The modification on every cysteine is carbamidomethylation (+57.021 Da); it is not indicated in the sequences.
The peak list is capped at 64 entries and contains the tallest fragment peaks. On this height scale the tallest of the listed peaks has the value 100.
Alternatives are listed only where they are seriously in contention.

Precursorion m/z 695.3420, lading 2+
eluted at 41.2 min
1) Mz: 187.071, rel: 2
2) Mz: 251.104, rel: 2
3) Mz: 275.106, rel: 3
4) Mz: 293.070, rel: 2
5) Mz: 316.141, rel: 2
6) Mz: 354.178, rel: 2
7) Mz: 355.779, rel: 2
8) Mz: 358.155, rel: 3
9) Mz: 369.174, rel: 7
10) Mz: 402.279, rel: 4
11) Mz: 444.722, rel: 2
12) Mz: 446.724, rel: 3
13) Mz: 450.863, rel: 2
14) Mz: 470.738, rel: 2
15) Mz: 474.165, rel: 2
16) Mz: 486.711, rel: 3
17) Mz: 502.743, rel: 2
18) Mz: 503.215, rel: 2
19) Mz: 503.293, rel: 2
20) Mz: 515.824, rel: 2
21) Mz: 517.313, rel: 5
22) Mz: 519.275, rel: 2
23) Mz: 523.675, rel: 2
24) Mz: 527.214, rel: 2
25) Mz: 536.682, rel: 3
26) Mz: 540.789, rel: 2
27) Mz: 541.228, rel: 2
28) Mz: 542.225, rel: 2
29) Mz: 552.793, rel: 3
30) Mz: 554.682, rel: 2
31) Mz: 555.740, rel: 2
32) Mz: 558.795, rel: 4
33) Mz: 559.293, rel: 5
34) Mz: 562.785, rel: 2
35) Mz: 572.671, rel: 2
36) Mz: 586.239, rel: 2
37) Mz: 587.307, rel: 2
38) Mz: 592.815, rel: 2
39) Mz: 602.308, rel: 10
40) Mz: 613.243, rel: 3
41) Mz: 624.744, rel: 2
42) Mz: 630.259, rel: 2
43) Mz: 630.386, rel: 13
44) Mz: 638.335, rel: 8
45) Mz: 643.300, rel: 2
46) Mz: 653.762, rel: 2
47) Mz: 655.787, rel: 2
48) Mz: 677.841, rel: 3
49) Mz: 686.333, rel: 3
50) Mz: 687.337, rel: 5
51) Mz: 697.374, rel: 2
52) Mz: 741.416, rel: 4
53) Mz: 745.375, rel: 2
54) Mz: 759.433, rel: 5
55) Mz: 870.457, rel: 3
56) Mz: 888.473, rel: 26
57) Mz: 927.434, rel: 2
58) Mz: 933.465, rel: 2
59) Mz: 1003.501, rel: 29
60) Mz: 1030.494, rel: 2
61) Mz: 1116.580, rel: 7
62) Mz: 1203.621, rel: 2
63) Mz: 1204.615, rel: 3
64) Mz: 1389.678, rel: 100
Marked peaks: 402.279: y3 +RVK, 517.313: y4 +D, 630.386: y5 +L, 759.433: y6 +E, 888.473: y7 +E, 1003.501: y8 +D, 1116.580: y9 +L, 558.795: y9^2, 1203.621: y10 +S, 602.308: y10^2, 187.071: b2 +DA, 741.416: y6-H2O, 870.457: y7-H2O, 369.174: b4-H2O, 613.243: b6-H2O, 686.333: precursor-H2O^2, 1389.678: precursor, 358.155: int(LDE)
Potential peptides:
1. DASLDEELDRVK (0.99)
PTMs: none | Calculated monoisotopic mass: 1388.6783 Da | Matched intensity: 68% | Bonds covered: 8 of 11 | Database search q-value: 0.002 | Species: Bos taurus | Peptide ends: one end was not made by the enzyme | Order not fixed by the main ion series: D1-A2, R10-K12

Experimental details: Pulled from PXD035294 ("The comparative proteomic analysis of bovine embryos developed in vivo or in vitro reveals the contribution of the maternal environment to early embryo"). Derived from Bos taurus. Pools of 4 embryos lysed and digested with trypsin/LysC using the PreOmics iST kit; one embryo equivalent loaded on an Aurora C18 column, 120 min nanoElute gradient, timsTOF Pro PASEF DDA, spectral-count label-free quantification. Digestion was done with trypsin. The instrument in this experiment was timsTOF.